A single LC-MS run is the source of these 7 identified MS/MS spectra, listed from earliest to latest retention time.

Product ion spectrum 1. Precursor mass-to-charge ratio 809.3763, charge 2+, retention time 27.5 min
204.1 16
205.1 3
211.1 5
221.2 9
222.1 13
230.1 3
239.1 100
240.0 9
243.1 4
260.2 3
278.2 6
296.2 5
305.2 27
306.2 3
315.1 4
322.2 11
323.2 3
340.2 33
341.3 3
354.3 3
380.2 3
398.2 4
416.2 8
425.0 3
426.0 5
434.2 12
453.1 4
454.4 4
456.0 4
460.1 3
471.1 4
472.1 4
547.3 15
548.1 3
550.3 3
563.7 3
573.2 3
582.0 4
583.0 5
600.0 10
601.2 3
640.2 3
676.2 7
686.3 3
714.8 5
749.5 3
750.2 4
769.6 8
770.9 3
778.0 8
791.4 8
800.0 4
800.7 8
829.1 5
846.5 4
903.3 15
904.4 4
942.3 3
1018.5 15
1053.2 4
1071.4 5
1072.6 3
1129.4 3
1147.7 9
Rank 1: THTMEN(+0.98)GGIELETGK (0.99)
PTMs: deamidation on N6; Taxon: Bacillus subtilis; Measured neutral mass: 1616.738 Da; Order not shown by the fragments: T1-H2, G8-I9, G14-K15
Ions assigned:
204.1 16 y2
205.1 3 n/a
211.1 5 a2
221.2 9 b2-H2O
222.1 13 n/a
230.1 3 n/a
239.1 100 b2
240.0 9 n/a
243.1 4 n/a
260.2 3 n/a
278.2 6 n/a
296.2 5 n/a
305.2 27 y3
306.2 3 n/a
315.1 4 n/a
322.2 11 b3-H2O
323.2 3 n/a
340.2 33 b3
341.3 3 n/a
354.3 3 n/a
380.2 3 n/a
398.2 4 n/a
416.2 8 y4-H2O
425.0 3 n/a
426.0 5 n/a
434.2 12 y4
453.1 4 b4-H2O
454.4 4 n/a
456.0 4 n/a
460.1 3 n/a
471.1 4 b4
472.1 4 n/a
547.3 15 y5
548.1 3 y5 iso1
550.3 3 n/a
563.7 3 n/a
573.2 3 n/a
582.0 4 n/a
583.0 5 n/a
600.0 10 b5
601.2 3 b5 iso1
640.2 3 n/a
676.2 7 y6
686.3 3 n/a
714.8 5 n/a
749.5 3 n/a
750.2 4 n/a
769.6 8 n/a
770.9 3 n/a
778.0 8 n/a
791.4 8 n/a
800.0 4 n/a
800.7 8 n/a
829.1 5 n/a
846.5 4 y8
903.3 15 y9
904.4 4 y9 iso1
942.3 3 b9
1018.5 15 y10
1053.2 4 n/a
1071.4 5 b10
1072.6 3 n/a
1129.4 3 n/a
1147.7 9 y11

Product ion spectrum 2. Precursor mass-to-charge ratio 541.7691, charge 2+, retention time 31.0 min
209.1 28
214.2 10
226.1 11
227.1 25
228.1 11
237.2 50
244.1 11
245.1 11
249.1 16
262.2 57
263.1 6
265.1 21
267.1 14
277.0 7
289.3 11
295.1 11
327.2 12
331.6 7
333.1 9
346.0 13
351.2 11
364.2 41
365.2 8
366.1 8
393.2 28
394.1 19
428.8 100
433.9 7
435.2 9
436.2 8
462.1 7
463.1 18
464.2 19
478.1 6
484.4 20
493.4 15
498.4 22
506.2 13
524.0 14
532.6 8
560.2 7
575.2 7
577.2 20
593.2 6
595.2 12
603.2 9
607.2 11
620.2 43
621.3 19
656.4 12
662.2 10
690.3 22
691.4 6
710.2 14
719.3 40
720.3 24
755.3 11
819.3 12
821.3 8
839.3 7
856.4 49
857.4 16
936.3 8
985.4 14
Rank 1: PEHVNLMDK (0.99)
PTMs: none; Taxon: Bacillus subtilis; Measured neutral mass: 1081.524 Da; Order not shown by the fragments: none
Ions assigned:
209.1 28 b2-H2O
214.2 10 n/a
226.1 11 n/a
227.1 25 b2
228.1 11 n/a
237.2 50 n/a
244.1 11 y2-H2O
245.1 11 n/a
249.1 16 n/a
262.2 57 y2
263.1 6 n/a
265.1 21 n/a
267.1 14 n/a
277.0 7 n/a
289.3 11 n/a
295.1 11 n/a
327.2 12 n/a
331.6 7 n/a
333.1 9 n/a
346.0 13 b3-H2O
351.2 11 n/a
364.2 41 b3
365.2 8 b3 iso1
366.1 8 n/a
393.2 28 y3
394.1 19 n/a
428.8 100 y7^2
433.9 7 n/a
435.2 9 n/a
436.2 8 n/a
462.1 7 n/a
463.1 18 b4
464.2 19 n/a
478.1 6 n/a
484.4 20 n/a
493.4 15 y8^2
498.4 22 n/a
506.2 13 y4
524.0 14 n/a
532.6 8 p-H2O^2
560.2 7 b5-NH3
575.2 7 n/a
577.2 20 b5
593.2 6 n/a
595.2 12 n/a
603.2 9 n/a
607.2 11 n/a
620.2 43 y5
621.3 19 y5 iso1
656.4 12 n/a
662.2 10 n/a
690.3 22 b6
691.4 6 b6 iso1
710.2 14 n/a
719.3 40 y6
720.3 24 y6 iso1
755.3 11 n/a
819.3 12 n/a
821.3 8 b7
839.3 7 y7-NH3
856.4 49 y7
857.4 16 y7 iso1
936.3 8 b8
985.4 14 y8

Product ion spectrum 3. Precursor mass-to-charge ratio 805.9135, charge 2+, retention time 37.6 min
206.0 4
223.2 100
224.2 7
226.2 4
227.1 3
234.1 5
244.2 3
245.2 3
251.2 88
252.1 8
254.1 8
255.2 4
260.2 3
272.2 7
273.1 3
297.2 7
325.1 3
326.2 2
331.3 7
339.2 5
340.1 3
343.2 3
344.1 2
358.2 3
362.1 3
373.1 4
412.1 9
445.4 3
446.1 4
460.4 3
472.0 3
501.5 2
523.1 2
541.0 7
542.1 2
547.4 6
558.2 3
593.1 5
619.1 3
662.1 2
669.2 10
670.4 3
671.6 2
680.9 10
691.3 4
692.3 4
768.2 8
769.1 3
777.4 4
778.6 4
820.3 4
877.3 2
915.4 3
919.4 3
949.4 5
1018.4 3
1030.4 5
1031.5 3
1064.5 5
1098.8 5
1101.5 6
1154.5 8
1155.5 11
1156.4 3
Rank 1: HLPAQDEQVFN(+0.98)AIK (0.95)
PTMs: deamidation on N11; Taxon: Bacillus subtilis; Measured neutral mass: 1609.812 Da; Order not shown by the fragments: H1-L2, P3-Q5, I13-K14
Ions assigned:
206.0 4 n/a
223.2 100 a2
224.2 7 n/a
226.2 4 n/a
227.1 3 n/a
234.1 5 n/a
244.2 3 n/a
245.2 3 n/a
251.2 88 b2
252.1 8 n/a
254.1 8 n/a
255.2 4 n/a
260.2 3 y2
272.2 7 n/a
273.1 3 n/a
297.2 7 n/a
325.1 3 n/a
326.2 2 n/a
331.3 7 y3
339.2 5 n/a
340.1 3 n/a
343.2 3 n/a
344.1 2 n/a
358.2 3 n/a
362.1 3 n/a
373.1 4 n/a
412.1 9 n/a
445.4 3 n/a
446.1 4 y4
460.4 3 n/a
472.0 3 n/a
501.5 2 n/a
523.1 2 n/a
541.0 7 n/a
542.1 2 n/a
547.4 6 b5
558.2 3 n/a
593.1 5 n/a
619.1 3 n/a
662.1 2 n/a
669.2 10 n/a
670.4 3 n/a
671.6 2 n/a
680.9 10 y12^2
691.3 4 n/a
692.3 4 n/a
768.2 8 n/a
769.1 3 n/a
777.4 4 n/a
778.6 4 n/a
820.3 4 y7
877.3 2 n/a
915.4 3 n/a
919.4 3 b8
949.4 5 y8
1018.4 3 b9
1030.4 5 n/a
1031.5 3 n/a
1064.5 5 y9
1098.8 5 n/a
1101.5 6 n/a
1154.5 8 n/a
1155.5 11 n/a
1156.4 3 n/a

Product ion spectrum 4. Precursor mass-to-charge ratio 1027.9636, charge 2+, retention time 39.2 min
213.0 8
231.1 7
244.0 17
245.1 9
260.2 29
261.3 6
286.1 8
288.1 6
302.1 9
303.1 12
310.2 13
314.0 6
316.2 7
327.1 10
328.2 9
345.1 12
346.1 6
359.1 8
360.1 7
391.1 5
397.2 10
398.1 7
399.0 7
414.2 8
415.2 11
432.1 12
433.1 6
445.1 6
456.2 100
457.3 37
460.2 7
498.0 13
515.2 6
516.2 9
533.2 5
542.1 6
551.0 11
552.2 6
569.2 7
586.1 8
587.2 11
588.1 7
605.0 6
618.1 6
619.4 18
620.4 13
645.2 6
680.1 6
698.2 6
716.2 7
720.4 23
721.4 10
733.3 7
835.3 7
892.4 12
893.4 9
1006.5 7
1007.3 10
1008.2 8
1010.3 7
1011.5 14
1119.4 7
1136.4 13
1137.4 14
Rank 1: TSNETAEWEDGN(+0.98)TYPVIK (0.95)
PTMs: deamidation on N12; Taxon: Bacillus subtilis; Measured neutral mass: 2053.913 Da; Order not shown by the fragments: T1-N3, A6-E7, I17-K18
Ions assigned:
213.0 8 n/a
231.1 7 n/a
244.0 17 n/a
245.1 9 n/a
260.2 29 y2
261.3 6 n/a
286.1 8 b3-NH3
288.1 6 n/a
302.1 9 n/a
303.1 12 b3
310.2 13 n/a
314.0 6 n/a
316.2 7 n/a
327.1 10 n/a
328.2 9 n/a
345.1 12 n/a
346.1 6 n/a
359.1 8 y3
360.1 7 n/a
391.1 5 n/a
397.2 10 n/a
398.1 7 n/a
399.0 7 n/a
414.2 8 b4-H2O
415.2 11 b4-NH3
432.1 12 b4
433.1 6 n/a
445.1 6 n/a
456.2 100 y4
457.3 37 y4 iso1
460.2 7 n/a
498.0 13 n/a
515.2 6 b5-H2O
516.2 9 b5-NH3
533.2 5 b5
542.1 6 n/a
551.0 11 n/a
552.2 6 n/a
569.2 7 n/a
586.1 8 b6-H2O
587.2 11 b6-NH3
588.1 7 n/a
605.0 6 n/a
618.1 6 n/a
619.4 18 y5
620.4 13 n/a
645.2 6 n/a
680.1 6 n/a
698.2 6 n/a
716.2 7 b7-NH3
720.4 23 y6
721.4 10 y6 iso1
733.3 7 b7
835.3 7 y7
892.4 12 y8
893.4 9 y8 iso1
1006.5 7 n/a
1007.3 10 y9
1008.2 8 n/a
1010.3 7 n/a
1011.5 14 n/a
1119.4 7 y10-NH3
1136.4 13 y10
1137.4 14 n/a

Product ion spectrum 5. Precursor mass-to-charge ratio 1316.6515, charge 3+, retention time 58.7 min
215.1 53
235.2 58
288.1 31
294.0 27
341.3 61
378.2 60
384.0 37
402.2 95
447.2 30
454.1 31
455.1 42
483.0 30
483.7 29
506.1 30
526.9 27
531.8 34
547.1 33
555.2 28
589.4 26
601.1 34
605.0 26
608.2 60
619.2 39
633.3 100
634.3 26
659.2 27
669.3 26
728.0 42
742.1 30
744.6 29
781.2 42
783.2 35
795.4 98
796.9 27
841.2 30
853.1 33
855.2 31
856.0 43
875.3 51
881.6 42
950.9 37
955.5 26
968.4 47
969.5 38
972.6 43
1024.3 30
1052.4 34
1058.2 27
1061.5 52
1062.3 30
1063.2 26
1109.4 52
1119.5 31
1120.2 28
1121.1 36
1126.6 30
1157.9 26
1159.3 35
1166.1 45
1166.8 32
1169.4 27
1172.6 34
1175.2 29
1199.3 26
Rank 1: TIYVRPLEVTDAEENLGLQSENRDFFEQFSMIR selected as M+1 (0.85); alternatively something unlisted (0.15)
PTMs: none; Taxon: Bacillus subtilis; Measured neutral mass: 3946.933 Da (M+1 peak); Order not shown by the fragments: T1-I2, V4-R5, P6-E8, V9-T10, D11-E13, L18-E27, Q28-F29, S30-M31, I32-R33
Ions assigned:
215.1 53 b2
235.2 58 n/a
288.1 31 y2
294.0 27 n/a
341.3 61 n/a
378.2 60 b3
384.0 37 n/a
402.2 95 n/a
447.2 30 n/a
454.1 31 n/a
455.1 42 n/a
483.0 30 n/a
483.7 29 n/a
506.1 30 y4
526.9 27 n/a
531.8 34 n/a
547.1 33 n/a
555.2 28 n/a
589.4 26 n/a
601.1 34 n/a
605.0 26 n/a
608.2 60 n/a
619.2 39 n/a
633.3 100 b5
634.3 26 b5 iso1
659.2 27 n/a
669.3 26 n/a
728.0 42 n/a
742.1 30 n/a
744.6 29 b13^2
781.2 42 y6
783.2 35 n/a
795.4 98 n/a
796.9 27 n/a
841.2 30 n/a
853.1 33 n/a
855.2 31 n/a
856.0 43 n/a
875.3 51 n/a
881.6 42 n/a
950.9 37 b17^2
955.5 26 b8-NH3
968.4 47 n/a
969.5 38 n/a
972.6 43 b8
1024.3 30 y16^2
1052.4 34 y17^2
1058.2 27 n/a
1061.5 52 n/a
1062.3 30 n/a
1063.2 26 n/a
1109.4 52 y18^2
1119.5 31 n/a
1120.2 28 n/a
1121.1 36 n/a
1126.6 30 n/a
1157.9 26 n/a
1159.3 35 n/a
1166.1 45 y19^2
1166.8 32 n/a
1169.4 27 n/a
1172.6 34 b10
1175.2 29 n/a
1199.3 26 n/a

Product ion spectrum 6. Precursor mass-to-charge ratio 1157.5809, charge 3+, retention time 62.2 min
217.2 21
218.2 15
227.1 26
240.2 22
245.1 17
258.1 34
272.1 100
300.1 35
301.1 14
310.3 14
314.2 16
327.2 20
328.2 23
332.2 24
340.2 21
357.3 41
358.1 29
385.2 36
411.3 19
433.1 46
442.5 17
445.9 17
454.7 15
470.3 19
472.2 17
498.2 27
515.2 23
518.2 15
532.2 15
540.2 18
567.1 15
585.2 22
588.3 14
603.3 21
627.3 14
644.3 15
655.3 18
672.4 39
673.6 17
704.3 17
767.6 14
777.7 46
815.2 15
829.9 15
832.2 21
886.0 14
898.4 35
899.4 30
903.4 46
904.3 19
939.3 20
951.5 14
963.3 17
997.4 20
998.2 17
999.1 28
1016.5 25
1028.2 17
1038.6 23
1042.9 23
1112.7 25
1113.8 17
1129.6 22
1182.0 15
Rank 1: GVTSPETTFSTC(+57.02)FGSPFLPLPAHVYAEMLGKK selected as M+1 (0.90)
PTMs: carbamidomethylation on C12; Taxon: Bacillus subtilis; Measured neutral mass: 3469.721 Da (M+1 peak); Order not shown by the fragments: G1-T3, P5-T7, T8-T11, C12-F13, G14-L18, P19-P21, A22-H23, Y25-L29, G30-K32
Ions assigned:
217.2 21 n/a
218.2 15 n/a
227.1 26 n/a
240.2 22 b3-H2O
245.1 17 n/a
258.1 34 b3
272.1 100 n/a
300.1 35 n/a
301.1 14 n/a
310.3 14 n/a
314.2 16 y3-H2O
327.2 20 b4-H2O
328.2 23 n/a
332.2 24 y3
340.2 21 n/a
357.3 41 n/a
358.1 29 n/a
385.2 36 n/a
411.3 19 n/a
433.1 46 n/a
442.5 17 n/a
445.9 17 n/a
454.7 15 n/a
470.3 19 y8^2
472.2 17 n/a
498.2 27 n/a
515.2 23 n/a
518.2 15 n/a
532.2 15 n/a
540.2 18 n/a
567.1 15 n/a
585.2 22 n/a
588.3 14 n/a
603.3 21 n/a
627.3 14 n/a
644.3 15 n/a
655.3 18 n/a
672.4 39 b7
673.6 17 b7 iso1
704.3 17 n/a
767.6 14 n/a
777.7 46 y14^2
815.2 15 n/a
829.9 15 n/a
832.2 21 n/a
886.0 14 n/a
898.4 35 n/a
899.4 30 n/a
903.4 46 n/a
904.3 19 n/a
939.3 20 n/a
951.5 14 n/a
963.3 17 n/a
997.4 20 n/a
998.2 17 n/a
999.1 28 n/a
1016.5 25 n/a
1028.2 17 y19^2
1038.6 23 y9
1042.9 23 y28^3
1112.7 25 b21^2
1113.8 17 n/a
1129.6 22 n/a
1182.0 15 y21^2

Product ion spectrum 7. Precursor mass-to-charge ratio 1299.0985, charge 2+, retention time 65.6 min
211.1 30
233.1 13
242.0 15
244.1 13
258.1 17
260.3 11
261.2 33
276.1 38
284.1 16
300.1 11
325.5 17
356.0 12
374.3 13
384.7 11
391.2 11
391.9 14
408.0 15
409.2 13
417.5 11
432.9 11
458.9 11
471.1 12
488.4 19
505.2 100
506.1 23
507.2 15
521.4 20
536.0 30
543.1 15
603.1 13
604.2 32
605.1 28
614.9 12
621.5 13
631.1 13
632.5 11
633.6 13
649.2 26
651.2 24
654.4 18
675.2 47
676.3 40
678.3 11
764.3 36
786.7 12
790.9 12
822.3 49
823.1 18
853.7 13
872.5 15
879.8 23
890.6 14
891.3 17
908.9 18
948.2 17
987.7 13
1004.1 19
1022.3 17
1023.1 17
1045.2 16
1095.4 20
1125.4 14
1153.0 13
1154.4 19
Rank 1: IPYFQDGSIMSFDC(+57.02)LFAVNDEK selected as M+1 (0.99)
PTMs: carbamidomethylation on C14; Taxon: Bacillus subtilis; Measured neutral mass: 2596.182 Da (M+1 peak); Order not shown by the fragments: I1-P2, G7-D13, C14-L15, E21-K22
Ions assigned:
211.1 30 b2
233.1 13 n/a
242.0 15 n/a
244.1 13 n/a
258.1 17 y2-H2O
260.3 11 n/a
261.2 33 n/a
276.1 38 y2
284.1 16 n/a
300.1 11 n/a
325.5 17 n/a
356.0 12 n/a
374.3 13 b3
384.7 11 n/a
391.2 11 y3
391.9 14 n/a
408.0 15 n/a
409.2 13 n/a
417.5 11 n/a
432.9 11 n/a
458.9 11 n/a
471.1 12 n/a
488.4 19 n/a
505.2 100 y4
506.1 23 y4 iso1
507.2 15 n/a
521.4 20 b4
536.0 30 n/a
543.1 15 n/a
603.1 13 n/a
604.2 32 y5
605.1 28 n/a
614.9 12 n/a
621.5 13 n/a
631.1 13 n/a
632.5 11 n/a
633.6 13 n/a
649.2 26 b5
651.2 24 n/a
654.4 18 n/a
675.2 47 y6
676.3 40 n/a
678.3 11 n/a
764.3 36 b6
786.7 12 n/a
790.9 12 n/a
822.3 49 y7
823.1 18 n/a
853.7 13 n/a
872.5 15 n/a
879.8 23 n/a
890.6 14 n/a
891.3 17 b8-NH3
908.9 18 n/a
948.2 17 n/a
987.7 13 n/a
1004.1 19 n/a
1022.3 17 n/a
1023.1 17 n/a
1045.2 16 n/a
1095.4 20 y9
1125.4 14 n/a
1153.0 13 n/a
1154.4 19 n/a

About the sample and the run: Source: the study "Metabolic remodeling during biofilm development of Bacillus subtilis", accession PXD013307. The sample was prepared from Bacillus subtilis subsp. subtilis NCIB 3610 = ATCC 6051 = DSM 10. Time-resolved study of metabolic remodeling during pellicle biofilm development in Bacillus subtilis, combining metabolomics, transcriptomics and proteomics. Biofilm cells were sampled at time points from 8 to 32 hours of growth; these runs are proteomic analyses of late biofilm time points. The sample: strain: NCIB 3610; material: pellicle biofilm cells; time: 28 h. Protease: trypsin. Which fragmentation method? HCD. The fragment scans are low resolution (about ±0.5 m/z).